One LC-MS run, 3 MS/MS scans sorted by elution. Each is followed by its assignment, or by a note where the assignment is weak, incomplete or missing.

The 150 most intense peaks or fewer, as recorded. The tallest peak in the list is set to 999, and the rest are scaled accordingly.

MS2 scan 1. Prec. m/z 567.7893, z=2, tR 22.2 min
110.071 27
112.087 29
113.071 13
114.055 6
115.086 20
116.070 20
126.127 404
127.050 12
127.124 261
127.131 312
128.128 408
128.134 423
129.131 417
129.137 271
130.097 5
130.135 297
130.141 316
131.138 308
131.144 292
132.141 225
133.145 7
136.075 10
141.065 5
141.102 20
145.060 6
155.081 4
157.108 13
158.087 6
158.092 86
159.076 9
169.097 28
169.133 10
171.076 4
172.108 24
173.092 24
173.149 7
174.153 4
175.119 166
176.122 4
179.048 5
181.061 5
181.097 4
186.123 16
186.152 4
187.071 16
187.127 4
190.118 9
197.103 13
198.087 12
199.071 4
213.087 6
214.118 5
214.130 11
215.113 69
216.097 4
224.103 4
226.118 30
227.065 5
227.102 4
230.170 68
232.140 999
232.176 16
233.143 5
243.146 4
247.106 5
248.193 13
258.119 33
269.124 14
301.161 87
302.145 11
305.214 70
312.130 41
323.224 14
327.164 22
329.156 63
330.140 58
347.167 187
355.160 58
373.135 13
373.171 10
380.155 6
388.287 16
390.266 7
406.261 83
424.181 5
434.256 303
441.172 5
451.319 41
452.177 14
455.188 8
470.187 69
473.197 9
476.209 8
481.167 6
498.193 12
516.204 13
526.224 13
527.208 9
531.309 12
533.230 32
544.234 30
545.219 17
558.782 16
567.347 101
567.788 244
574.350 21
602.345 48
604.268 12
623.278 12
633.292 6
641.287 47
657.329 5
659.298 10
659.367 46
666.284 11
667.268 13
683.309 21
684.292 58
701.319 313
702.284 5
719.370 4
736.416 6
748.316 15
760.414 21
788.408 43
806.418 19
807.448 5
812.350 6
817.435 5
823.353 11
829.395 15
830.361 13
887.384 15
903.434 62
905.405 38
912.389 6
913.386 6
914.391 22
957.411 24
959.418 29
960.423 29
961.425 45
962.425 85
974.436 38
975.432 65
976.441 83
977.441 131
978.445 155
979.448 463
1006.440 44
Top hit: [TMTpro]-EPAGEN[Deamidated]GR, probability 0.99
Calculated mass: 1133.5638 Da
Precursor mass error: +0.3 ppm
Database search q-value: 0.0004
Protein: NADPH--cytochrome P450 reductase (Por, P37040)
Taxon: Mus musculus
Neutral mass: 1133.564 Da
What each peak is: 232.140 y2 | 128.134 tag reporter | 129.131 tag reporter | 128.128 tag reporter | 126.127 tag reporter | 130.141 tag reporter | 701.319 y7 | 127.131 tag reporter | 131.138 tag reporter | 434.256 b1 | 130.135 tag reporter | 131.144 tag reporter | 129.137 tag reporter | 127.124 tag reporter | 567.788 precursor(2+) | 132.141 tag reporter | 347.167 y3 | 175.119 y1 | 158.092 y1-NH3 | 406.261 a1 | 305.214 cleaved tag | 215.113 y2-NH3 | 470.187 internal PAGEN[Deamidated] | 329.156 y3-H2O | 903.434 b6 | 355.160 internal PAGE | 330.140 y3-NH3 | 684.292 y7-NH3 | 602.345 b3 | 659.367 b4 | 788.408 b5 | 533.230 y5 | 226.118 internal PAG | 112.087 Imm-R-NH3 | 169.097 internal PA | 760.414 a5 | 574.350 a3 | 683.309 y7-H2O | 141.102 internal PA-CO | 558.782 precursor-H2O(2+) | 187.071 internal GE | 373.135 internal AGEN[Deamidated] | 516.204 y5-NH3 | 157.108 y1-H2O | 604.268 y6 | 531.309 b2 | 214.130 y2-H2O | 159.076 internal GE-CO | 527.208 internal PAGEN[Deamidated]G | 476.209 y4 | 133.145 tag reporter | 233.143 y2 M+1 | 176.122 y1 M+1

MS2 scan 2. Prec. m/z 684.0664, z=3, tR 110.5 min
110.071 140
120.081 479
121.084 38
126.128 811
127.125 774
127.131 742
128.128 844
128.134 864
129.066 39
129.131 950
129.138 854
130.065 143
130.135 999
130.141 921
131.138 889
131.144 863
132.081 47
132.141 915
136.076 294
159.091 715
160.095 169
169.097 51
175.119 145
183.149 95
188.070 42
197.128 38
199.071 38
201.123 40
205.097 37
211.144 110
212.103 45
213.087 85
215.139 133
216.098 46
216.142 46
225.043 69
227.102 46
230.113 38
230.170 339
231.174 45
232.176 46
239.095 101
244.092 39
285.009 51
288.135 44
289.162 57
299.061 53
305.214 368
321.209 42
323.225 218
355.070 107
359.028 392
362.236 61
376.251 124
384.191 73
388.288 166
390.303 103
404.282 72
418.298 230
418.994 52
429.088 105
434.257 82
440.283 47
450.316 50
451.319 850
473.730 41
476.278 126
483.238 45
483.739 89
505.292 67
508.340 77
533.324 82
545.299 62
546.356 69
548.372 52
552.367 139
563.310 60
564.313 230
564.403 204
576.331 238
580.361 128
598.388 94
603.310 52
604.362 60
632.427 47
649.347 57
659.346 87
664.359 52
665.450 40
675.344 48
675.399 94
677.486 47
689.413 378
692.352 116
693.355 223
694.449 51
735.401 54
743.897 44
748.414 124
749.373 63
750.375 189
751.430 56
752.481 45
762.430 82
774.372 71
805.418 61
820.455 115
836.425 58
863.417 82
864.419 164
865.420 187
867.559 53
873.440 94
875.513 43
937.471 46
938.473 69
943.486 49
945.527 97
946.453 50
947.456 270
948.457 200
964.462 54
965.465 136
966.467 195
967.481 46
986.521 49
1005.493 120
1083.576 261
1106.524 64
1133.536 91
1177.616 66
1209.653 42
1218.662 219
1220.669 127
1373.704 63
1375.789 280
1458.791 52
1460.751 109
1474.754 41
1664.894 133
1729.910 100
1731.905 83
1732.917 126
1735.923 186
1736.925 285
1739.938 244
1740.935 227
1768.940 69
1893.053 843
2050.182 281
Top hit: none found
Neutral mass: 2049.177 Da

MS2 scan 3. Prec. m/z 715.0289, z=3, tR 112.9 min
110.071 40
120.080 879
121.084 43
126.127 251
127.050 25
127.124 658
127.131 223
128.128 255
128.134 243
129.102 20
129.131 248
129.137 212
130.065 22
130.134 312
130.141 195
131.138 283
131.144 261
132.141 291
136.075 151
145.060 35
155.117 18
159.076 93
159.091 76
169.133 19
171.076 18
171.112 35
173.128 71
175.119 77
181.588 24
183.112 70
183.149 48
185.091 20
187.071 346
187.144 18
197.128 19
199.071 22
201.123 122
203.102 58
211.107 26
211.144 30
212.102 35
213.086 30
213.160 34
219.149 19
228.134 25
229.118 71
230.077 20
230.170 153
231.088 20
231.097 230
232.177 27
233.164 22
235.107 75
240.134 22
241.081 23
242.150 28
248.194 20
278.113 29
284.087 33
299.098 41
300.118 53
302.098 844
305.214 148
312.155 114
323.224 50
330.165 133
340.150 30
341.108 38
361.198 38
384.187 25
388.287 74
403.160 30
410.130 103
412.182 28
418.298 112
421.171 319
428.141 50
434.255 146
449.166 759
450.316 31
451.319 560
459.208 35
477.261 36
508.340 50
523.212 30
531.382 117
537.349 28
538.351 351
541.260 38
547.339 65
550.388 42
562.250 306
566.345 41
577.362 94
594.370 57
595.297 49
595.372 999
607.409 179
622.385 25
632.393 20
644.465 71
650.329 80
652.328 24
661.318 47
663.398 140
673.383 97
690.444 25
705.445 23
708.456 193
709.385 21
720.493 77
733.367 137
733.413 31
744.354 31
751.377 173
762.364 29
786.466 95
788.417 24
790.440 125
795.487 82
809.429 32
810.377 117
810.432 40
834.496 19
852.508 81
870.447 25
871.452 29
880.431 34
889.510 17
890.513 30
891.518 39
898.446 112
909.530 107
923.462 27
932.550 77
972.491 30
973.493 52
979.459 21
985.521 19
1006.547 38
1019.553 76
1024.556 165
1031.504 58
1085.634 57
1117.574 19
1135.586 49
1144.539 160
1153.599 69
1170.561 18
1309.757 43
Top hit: [TMTpro]-ESETFVGDYTLSFWR picked at isotope +2, probability 0.85; alternatively something else, probability 0.15
Calculated mass: 2140.0438 Da
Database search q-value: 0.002
Protein: 1-phosphatidylinositol 4,5-bisphosphate phosphodiesterase gamma-1 (Plcg1, Q62077)
Taxon: Mus musculus
Neutral mass: 2142.065 Da (M+2 peak)
What each peak is: 120.080 Imm-F | 127.124 tag reporter | 130.134 tag reporter | 132.141 tag reporter | 131.138 tag reporter | 131.144 tag reporter | 128.128 tag reporter | 126.127 tag reporter | 129.131 tag reporter | 128.134 tag reporter | 127.131 tag reporter | 129.137 tag reporter | 130.141 tag reporter | 751.377 b4 | 1144.539 y9 | 136.075 Imm-Y | 305.214 cleaved tag | 434.255 b1 | 733.367 b4-H2O | 898.446 b5 | 650.329 b3 | 175.119 y1 | 159.091 Imm-W | 973.493 y7 M+1 | 595.297 y4 | 121.084 Imm-F M+1 | 810.432 y6 M+1 | 361.198 y2 | 880.431 b5-H2O | 809.429 y6 | 972.491 y7 | 871.452 a5 M+1 | 870.447 a5

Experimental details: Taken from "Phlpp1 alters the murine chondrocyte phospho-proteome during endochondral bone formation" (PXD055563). Organism of origin: Mus musculus. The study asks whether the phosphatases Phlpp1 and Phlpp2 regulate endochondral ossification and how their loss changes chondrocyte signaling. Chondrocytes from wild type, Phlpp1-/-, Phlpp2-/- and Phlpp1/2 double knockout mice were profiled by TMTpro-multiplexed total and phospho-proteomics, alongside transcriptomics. Recorded for this sample: material: chondrocytes; extract: total protein (unenriched); fraction: 03. Digest: trypsin. MS instrument: Orbitrap Fusion Lumos.